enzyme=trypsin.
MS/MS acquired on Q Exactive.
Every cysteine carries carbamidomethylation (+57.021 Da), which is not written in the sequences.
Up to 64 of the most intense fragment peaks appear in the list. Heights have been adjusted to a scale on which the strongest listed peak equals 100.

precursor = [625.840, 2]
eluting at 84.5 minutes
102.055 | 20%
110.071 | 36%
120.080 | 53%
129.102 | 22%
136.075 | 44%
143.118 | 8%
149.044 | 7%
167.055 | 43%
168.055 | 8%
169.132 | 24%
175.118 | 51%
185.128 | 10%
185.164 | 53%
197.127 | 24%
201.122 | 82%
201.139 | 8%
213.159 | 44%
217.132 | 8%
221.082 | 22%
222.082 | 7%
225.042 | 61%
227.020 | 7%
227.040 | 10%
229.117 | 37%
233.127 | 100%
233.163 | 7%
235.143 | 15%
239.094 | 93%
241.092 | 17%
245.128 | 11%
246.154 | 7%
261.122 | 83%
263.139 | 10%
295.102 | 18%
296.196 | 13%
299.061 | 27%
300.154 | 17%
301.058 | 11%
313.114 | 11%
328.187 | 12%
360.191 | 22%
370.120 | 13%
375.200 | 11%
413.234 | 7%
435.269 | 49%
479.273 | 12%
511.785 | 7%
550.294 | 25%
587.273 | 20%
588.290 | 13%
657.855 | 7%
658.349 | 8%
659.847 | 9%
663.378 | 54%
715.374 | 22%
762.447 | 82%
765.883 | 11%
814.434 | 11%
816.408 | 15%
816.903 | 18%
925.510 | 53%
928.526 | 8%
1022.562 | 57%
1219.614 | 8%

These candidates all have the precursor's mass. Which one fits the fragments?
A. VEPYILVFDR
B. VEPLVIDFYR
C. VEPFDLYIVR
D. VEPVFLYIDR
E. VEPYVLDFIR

Result: E, VEPYVLDFIR.

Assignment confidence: 0.99
Fragment assignments: immonium E at 102.055; immonium F at 120.080; immonium Y at 136.075; y(1) at 175.118; a(2) at 201.122; b(2) at 229.117; VLD internal at 328.187; PYV internal at 360.191; y(3) at 435.269; y(8)²⁺ at 511.785; y(4) at 550.294; y(5) at 663.378; y(6) at 762.447; b(7) at 816.408; y(7) at 925.510; y(8) at 1022.562
Further peaks fit a co-eluting peptide: IVFPVVYELVKPDEAR (3+, m/z 625.35): b(2) at 213.159; y(2) at 246.154; y(3) at 375.200; y(5) at 587.273; y(6) at 715.374; y(7) at 814.434